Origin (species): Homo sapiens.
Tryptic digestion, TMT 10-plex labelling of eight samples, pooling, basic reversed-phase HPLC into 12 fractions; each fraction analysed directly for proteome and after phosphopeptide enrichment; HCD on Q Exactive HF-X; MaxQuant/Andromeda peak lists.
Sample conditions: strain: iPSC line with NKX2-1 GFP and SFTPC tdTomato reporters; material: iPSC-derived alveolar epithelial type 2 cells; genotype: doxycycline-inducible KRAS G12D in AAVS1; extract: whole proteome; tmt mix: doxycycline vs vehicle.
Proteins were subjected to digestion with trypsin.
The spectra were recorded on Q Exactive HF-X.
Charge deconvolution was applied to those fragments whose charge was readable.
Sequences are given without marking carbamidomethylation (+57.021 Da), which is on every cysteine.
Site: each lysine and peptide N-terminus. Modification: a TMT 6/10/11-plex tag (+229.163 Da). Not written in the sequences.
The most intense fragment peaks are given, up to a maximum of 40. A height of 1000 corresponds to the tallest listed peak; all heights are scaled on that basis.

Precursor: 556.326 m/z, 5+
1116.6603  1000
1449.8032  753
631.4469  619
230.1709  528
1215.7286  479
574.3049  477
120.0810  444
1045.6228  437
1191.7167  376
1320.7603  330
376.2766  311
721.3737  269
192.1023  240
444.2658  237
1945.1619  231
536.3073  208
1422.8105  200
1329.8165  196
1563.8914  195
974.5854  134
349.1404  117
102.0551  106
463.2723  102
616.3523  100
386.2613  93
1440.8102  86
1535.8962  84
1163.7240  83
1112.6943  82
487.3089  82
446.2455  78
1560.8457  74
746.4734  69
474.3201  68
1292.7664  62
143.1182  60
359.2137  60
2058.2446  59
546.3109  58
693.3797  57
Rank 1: ESQFLKEELVAAVEDVRK - 99%
Molecular formula: C116[13C]12H212N27[15N]3O37; Calculated mass: 2776.5943 Da; Explained intensity: 75%; Bond coverage: 14 of 17; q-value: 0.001; Taxon: Homo sapiens; Stretches of unproven order: L5-K6, V13-E14, V16-R17
Ions assigned:
imm E 102.0551
imm F 120.0810
whole tag 230.1709
b1 359.2137
y1 376.2766
b2 446.2455
internal KE 487.3089
a3 546.3109
b3 574.3049
internal KEE 616.3523
y3 631.4469
a4 693.3797
b4 721.3737
y4 746.4734
y6 974.5854
y7 1045.6228
y8 1116.6603
a6 1163.7240
b6 1191.7167
y9 1215.7286
a7 1292.7664
b7 1320.7603
b8 1449.8032